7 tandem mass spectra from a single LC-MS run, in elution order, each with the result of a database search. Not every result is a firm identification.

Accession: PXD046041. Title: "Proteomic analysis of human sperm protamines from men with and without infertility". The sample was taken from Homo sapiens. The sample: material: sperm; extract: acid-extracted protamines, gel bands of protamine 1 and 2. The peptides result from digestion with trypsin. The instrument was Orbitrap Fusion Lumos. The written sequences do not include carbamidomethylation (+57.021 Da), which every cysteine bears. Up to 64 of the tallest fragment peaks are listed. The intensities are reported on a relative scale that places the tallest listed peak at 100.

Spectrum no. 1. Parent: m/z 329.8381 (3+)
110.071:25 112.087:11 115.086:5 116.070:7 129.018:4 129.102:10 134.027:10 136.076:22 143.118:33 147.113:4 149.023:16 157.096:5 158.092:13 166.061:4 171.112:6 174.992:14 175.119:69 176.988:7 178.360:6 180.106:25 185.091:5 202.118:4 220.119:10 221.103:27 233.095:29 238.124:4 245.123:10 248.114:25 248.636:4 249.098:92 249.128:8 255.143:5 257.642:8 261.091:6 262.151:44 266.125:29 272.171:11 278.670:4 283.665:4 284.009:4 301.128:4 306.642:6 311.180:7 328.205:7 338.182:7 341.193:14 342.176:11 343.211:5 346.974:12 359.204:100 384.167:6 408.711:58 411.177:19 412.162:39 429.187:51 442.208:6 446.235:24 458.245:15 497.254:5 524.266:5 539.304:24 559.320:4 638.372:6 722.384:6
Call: QHYLSPSR (confidence 99%)
Mass error: -0.9 ppm; Cleavages seen: 6 of 7; Protein: Epididymal secretory protein E3-beta (EDDM3B, P56851); Order not shown by the fragments: Q1-H2
Assignments:
- 359.204: y(3)
- 249.098: b(2)-NH3
- 175.119: y(1)
- 429.187: b(3)
- 262.151: y(2)
- 412.162: b(3)-NH3
- 266.125: b(2)
- 180.106: y(3) 2+
- 248.114: b(2)-H2O
- 110.071: Imm-H
- 446.235: y(4)
- 136.076: Imm-Y
- 411.177: b(3)-H2O
- 341.193: y(3)-H2O
- 158.092: y(1)-NH3
- 112.087: Imm-R-NH3
- 342.176: y(3)-NH3
- 245.123: y(2)-NH3
- 306.642: b(5)-NH3 2+
- 722.384: y(6)
- 185.091: int SP
- 157.096: int SP-CO
- 524.266: b(4)-H2O
- 301.128: int HY
- 559.320: y(5)

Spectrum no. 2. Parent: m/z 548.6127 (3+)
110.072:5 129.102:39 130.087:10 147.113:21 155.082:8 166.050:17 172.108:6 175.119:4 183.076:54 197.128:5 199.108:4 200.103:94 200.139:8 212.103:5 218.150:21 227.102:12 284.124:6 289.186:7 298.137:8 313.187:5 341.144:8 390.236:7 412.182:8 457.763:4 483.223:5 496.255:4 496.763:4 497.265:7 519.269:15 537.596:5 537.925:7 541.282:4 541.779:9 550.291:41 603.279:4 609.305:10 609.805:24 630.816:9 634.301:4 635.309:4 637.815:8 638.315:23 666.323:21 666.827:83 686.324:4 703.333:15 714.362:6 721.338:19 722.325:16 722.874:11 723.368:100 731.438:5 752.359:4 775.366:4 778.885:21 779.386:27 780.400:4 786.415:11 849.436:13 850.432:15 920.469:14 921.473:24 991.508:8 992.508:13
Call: AQLGGPEAAKSDETAAK (confidence 99%)
Mass error: +0.0 ppm; Cleavages seen: 13 of 16; Protein: Heat shock protein beta-1 (HSPB1, P04792); Order not shown by the fragments: A1-Q2, P6-E7, D12-E13
Assignments:
- 200.103: b(2)
- 183.076: b(2)-NH3
- 129.102: y(1)-H2O
- 147.113: y(1)
- 666.323: y(14) 2+
- 218.150: y(2)
- 721.338: y(7)
- 703.333: y(7)-H2O
- 920.469: y(9)
- 849.436: y(8)
- 992.508: b(11)-H2O
- 722.874: y(15) 2+
- 609.305: y(12) 2+
- 130.087: y(1)-NH3
- 298.137: int PEA
- 637.815: y(13) 2+
- 991.508: y(10)
- 200.139: y(2)-H2O
- 341.144: int GGPE
- 289.186: y(3)
- 390.236: y(4)
- 714.362: y(15)-NH3 2+
- 284.124: int GPE
- 172.108: a(2)
- 313.187: b(3)
- 212.103: int GGP
- 496.763: b(11)-H2O 2+
- 635.309: b(7)-H2O
- 496.255: y(10) 2+
- 634.301: y(6)

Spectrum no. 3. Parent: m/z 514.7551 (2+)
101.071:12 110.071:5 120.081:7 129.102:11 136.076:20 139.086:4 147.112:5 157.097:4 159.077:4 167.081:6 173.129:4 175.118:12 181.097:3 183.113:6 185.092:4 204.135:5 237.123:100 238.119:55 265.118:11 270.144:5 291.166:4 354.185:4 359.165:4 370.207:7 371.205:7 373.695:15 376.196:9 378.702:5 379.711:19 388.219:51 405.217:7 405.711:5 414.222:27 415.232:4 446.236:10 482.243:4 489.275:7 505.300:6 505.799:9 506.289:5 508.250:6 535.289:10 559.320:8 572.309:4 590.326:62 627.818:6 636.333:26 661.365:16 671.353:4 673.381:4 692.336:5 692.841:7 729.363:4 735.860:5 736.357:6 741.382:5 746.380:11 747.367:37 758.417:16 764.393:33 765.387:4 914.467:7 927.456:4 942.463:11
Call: TYQTFPSGK (confidence 99%)
Mass error: -1.8 ppm; Cleavages seen: 8 of 8; Protein: Ciliary microtubule inner protein 2C (CIMIP2C, A6NJV1); Order not shown by the fragments: none
Assignments:
- 237.123: a(2)
- 388.219: y(4)
- 747.367: y(7)-NH3
- 764.393: y(7)
- 636.333: y(6)
- 136.076: Imm-Y
- 373.695: y(7)-H2O 2+
- 101.071: Imm-Q
- 265.118: b(2)
- 129.102: y(1)-H2O
- 746.380: y(7)-H2O
- 535.289: y(5)
- 370.207: y(4)-H2O
- 120.081: Imm-F
- 167.081: int PS-H2O
- 204.135: y(2)
- 147.112: y(1)
- 291.166: y(3)
- 927.456: y(8)
- 185.092: int PS
- 157.097: int PS-CO

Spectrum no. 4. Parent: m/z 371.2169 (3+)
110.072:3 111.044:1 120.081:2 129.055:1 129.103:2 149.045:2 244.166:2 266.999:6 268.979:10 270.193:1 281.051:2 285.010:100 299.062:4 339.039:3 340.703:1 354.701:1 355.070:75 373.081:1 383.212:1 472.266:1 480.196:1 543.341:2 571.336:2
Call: none found

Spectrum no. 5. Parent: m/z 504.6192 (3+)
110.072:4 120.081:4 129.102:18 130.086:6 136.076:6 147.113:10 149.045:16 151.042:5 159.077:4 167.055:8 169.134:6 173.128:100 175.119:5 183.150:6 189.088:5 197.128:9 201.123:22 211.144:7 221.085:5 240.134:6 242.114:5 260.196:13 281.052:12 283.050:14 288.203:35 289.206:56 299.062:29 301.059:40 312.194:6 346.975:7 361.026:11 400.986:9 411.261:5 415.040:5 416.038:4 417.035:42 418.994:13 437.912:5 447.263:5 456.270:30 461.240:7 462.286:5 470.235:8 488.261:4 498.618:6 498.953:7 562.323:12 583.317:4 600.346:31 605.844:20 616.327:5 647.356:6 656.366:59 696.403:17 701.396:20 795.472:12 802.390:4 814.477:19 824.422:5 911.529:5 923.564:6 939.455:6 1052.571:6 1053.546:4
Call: SLTSAEKVGEHILK (confidence 99%)
Mass error: +0.2 ppm; Cleavages seen: 8 of 13; Protein: A-kinase anchor protein 4 (AKAP4, Q5JQC9); Order not shown by the fragments: S1-L2, A5-E6, G9-I12
Assignments:
- 173.128: a(2)
- 656.366: y(12) 2+
- 201.123: b(2)
- 605.844: y(11) 2+
- 129.102: y(1)-H2O
- 696.403: y(6)
- 260.196: y(2)
- 795.472: y(7)
- 562.323: y(10) 2+
- 147.113: y(1)
- 498.953: prec-H2O 3+ isotope
- 130.086: y(1)-NH3
- 923.564: y(8)
- 498.618: prec-H2O 3+
- 647.356: y(12)-H2O 2+
- 437.912: y(12) 3+
- 462.286: y(8) 2+
- 110.072: Imm-H

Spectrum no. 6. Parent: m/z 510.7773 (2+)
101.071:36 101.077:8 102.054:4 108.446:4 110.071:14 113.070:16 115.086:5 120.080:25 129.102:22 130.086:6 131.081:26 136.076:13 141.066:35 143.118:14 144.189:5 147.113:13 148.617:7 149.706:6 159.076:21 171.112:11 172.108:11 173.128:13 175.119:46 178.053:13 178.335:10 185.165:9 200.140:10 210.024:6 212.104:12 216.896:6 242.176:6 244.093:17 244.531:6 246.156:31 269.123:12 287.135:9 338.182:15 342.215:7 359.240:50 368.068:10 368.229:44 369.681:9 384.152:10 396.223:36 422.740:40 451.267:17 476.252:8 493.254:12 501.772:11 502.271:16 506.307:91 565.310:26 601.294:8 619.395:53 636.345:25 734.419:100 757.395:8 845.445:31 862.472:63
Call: GTQDLFLAR (confidence 99%)
Mass error: +0.1 ppm; Cleavages seen: 7 of 8; Protein: Coiled-coil domain-containing protein 27 (CCDC27, Q2M243); Order not shown by the fragments: G1-T2
Assignments:
- 734.419: y(6)
- 506.307: y(4)
- 862.472: y(7)
- 619.395: y(5)
- 359.240: y(3)
- 175.119: y(1)
- 422.740: y(7)-H2O 2+
- 101.071: Imm-Q
- 141.066: b(2)-H2O
- 246.156: y(2)
- 845.445: y(7)-NH3
- 131.081: a(2)
- 120.080: Imm-F
- 159.076: b(2)
- 244.093: int QD
- 269.123: b(3)-H2O
- 501.772: prec-H2O 2+
- 384.152: b(4)-H2O
- 287.135: b(3)
- 757.395: b(7)-H2O
- 342.215: y(3)-NH3

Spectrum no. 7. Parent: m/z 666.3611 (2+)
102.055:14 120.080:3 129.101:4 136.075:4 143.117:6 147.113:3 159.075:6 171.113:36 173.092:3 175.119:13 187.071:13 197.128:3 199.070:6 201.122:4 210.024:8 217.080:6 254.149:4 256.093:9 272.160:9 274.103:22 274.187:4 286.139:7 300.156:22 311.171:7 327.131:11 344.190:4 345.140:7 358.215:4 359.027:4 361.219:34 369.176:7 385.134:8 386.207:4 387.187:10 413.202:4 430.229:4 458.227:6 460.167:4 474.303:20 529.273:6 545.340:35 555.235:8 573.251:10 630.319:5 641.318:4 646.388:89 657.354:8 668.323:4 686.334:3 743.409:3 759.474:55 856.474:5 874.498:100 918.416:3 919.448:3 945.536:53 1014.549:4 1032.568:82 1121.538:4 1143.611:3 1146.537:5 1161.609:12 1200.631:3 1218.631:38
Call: AEVSADTLVALSR (confidence 50%)
Assignments:
- 874.498: y(8)
- 1032.568: y(10)
- 759.474: y(7)
- 945.536: y(9)
- 171.113: int VA
- 545.340: y(5)
- 300.156: b(3)
- 274.103: int SAD
- 102.055: Imm-E
- 175.119: y(1)
- 187.071: int AD
- 573.251: b(6)
- 387.187: b(4)
- 272.160: a(3)
- 256.093: int SAD-H2O
- 657.354: prec-H2O 2+
- 369.176: b(4)-H2O
- 217.080: int DT
- 199.070: int DT-H2O
- 143.117: int VA-CO
- 458.227: b(5)
- 159.075: int SA
- 1014.549: y(10)-H2O
- 430.229: a(5)
- 201.122: int LS
- 173.092: a(2)